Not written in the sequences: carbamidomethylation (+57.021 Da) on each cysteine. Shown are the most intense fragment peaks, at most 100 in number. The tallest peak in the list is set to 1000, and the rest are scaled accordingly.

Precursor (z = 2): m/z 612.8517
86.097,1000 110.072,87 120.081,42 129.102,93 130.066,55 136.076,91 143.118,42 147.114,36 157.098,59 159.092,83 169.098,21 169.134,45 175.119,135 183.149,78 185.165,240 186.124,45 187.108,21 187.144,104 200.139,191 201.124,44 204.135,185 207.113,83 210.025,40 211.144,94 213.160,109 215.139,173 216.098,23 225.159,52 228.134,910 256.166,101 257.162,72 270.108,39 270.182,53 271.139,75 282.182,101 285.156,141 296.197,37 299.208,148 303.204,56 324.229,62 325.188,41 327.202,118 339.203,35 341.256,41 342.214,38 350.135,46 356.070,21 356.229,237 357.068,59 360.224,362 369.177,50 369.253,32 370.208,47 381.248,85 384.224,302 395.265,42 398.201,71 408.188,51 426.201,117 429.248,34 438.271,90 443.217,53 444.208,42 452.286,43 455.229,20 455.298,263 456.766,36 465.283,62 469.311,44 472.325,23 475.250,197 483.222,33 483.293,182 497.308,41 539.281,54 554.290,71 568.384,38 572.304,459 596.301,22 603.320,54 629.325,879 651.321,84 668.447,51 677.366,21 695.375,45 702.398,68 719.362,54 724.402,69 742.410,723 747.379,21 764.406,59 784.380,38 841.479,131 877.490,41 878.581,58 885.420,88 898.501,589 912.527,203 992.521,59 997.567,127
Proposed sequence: GGIVGVIGPN(deam)GVGK
Chance of being right: 99%
Calculated mass: 1223.6874 Da; Mass error: +1.2 ppm; Matched intensity: 67%; Source protein: Energy-dependent translational throttle protein EttA (ettA, Q0RPN7); Residues: 349-362; Organism: Frankia alni; Observed mass: 1223.689 Da
Assignments:
immonium L/I	86.097
y1-H2O+	129.102
y1+	147.114
int VG	157.098
int IV-CO	185.165
y2-H2O+	186.124
y2-NH3+	187.108
a3+	200.139
y2+	204.135
int IV	213.160
b3+	228.134
int VGV	256.166
int GPN(deam)	270.108
int GIV	270.182
a4+	299.208
y3+	303.204
b4+	327.202
y4-H2O+	342.214
a5+	356.229
y4+	360.224
int PN(deam)GV	369.177
int IVGV	369.253
b5+	384.224
int PN(deam)GVG	426.201
a6+	455.298
b6-H2O+	465.283
y5+	475.250
b6+	483.293
y6+	572.304
y7+	629.325
y8+	742.410
y9+	841.479
y10+	898.501
y11+	997.567

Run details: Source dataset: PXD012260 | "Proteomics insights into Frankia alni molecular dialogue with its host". The sample under study is from Frankia alni ACN14a. Recorded for this sample: strain: ACN14a. Digestion of the proteins employed trypsin. The instrument was Q Exactive.